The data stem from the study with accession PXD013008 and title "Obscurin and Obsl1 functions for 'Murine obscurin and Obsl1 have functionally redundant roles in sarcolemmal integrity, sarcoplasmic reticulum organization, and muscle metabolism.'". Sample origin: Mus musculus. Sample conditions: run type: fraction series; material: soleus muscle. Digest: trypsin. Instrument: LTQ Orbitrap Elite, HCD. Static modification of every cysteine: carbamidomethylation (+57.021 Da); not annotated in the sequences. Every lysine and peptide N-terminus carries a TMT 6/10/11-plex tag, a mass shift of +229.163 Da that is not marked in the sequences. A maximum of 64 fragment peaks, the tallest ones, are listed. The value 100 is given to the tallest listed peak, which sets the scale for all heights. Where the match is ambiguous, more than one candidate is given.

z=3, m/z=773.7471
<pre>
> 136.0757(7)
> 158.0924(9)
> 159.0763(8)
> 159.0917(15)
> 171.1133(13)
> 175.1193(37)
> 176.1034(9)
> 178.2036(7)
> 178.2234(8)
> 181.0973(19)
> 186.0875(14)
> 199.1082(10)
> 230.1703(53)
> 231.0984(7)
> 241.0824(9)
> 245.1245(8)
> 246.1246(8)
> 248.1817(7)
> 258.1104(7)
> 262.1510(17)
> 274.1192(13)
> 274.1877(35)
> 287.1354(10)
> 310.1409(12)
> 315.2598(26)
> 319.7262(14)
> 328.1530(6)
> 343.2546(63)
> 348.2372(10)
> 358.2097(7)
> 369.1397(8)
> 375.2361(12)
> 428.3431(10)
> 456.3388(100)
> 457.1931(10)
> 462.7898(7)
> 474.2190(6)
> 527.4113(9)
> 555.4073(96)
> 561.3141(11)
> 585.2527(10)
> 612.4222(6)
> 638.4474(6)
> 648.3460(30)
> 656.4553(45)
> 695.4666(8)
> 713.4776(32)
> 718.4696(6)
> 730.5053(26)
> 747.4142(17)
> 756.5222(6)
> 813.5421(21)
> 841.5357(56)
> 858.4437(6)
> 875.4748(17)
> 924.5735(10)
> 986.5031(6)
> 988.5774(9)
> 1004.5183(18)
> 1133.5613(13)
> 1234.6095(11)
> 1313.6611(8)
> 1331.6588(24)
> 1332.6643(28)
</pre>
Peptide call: LLVTGQM[Oxidation]PTEEQVSWLSR (0.99)
PTMs: oxidation on M7; Monoisotopic mass: 2318.2143 Da; Bond coverage: 17 of 17; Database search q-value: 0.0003; Protein's organism: Mus musculus; Observed mass: 2318.219 Da; Cleavage: one end was not made by the enzyme; Stretches of unproven order: none
Interpreted peaks: 158.0924 (y1-17), 159.0763 (TG internal), 159.0917 (immonium W), 171.1133 (PT-28 internal), 175.1193 (y1), 181.0973 (PT-18 internal), 186.0875 (GQ internal), 199.1082 (PT internal), 230.1703 (tag ion), 231.0984 (TE internal), 245.1245 (y2-17), 246.1246 (SW-28 internal), 258.1104 (EQ internal), 262.1510 (y2), 274.1192 (SW internal), 287.1354 (TGQ internal), 310.1409 (PTE-18 internal), 315.2598 (a1), 328.1530 (PTE internal), 343.2546 (b1), 358.2097 (y3-17), 375.2361 (y3), 428.3431 (a2), 456.3388 (b2), 457.1931 (PTEE internal), 527.4113 (a3), 555.4073 (b3), 561.3141 (y4), 585.2527 (PTEEQ internal), 638.4474 (b4-18), 648.3460 (y5), 656.4553 (b4), 695.4666 (b5-18), 713.4776 (b5), 747.4142 (y6), 813.5421 (a6), 841.5357 (b6), 858.4437 (y7-17), 875.4748 (y7), 924.5735 (b7-64), 986.5031 (y8-18), 988.5774 (b7), 1004.5183 (y8), 1133.5613 (y9), 1234.6095 (y10), 1313.6611 (y11-18), 1331.6588 (y11), 1332.6643 (y11 M+1)